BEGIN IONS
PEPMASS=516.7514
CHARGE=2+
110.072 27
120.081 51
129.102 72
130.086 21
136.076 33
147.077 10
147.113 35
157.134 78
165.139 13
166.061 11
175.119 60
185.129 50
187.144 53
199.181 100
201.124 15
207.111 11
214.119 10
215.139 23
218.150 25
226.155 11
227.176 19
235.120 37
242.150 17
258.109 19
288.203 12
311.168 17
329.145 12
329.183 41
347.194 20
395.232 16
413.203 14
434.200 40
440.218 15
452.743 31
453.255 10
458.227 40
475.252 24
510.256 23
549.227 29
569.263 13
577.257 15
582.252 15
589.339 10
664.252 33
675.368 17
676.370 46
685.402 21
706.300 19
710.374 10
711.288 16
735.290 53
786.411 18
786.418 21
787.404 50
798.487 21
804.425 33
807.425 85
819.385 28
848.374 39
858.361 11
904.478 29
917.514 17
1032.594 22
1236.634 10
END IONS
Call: ALLADDGSDR - 99%
Modifications: none | Explained intensity: 21% | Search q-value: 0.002 | Residues the ladder does not order: A1-L2, G7-D9
Peaks accounted for: {"a2+": 157.134, "y1+": 175.119, "b2+": 185.129, "y4+": 434.200, "y5+": 549.227, "y6+": 664.252, "y7+": 735.290, "y8+": 848.374}

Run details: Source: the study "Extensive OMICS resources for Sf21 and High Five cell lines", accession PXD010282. Species in the dataset: Spodoptera frugiperda and Trichoplusia ni. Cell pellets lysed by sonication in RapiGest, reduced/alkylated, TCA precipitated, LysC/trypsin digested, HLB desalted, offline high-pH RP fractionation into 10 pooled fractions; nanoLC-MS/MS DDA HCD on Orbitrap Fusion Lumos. Digest: trypsin. The software merged each recognised isotope cluster into one peak at charge 1.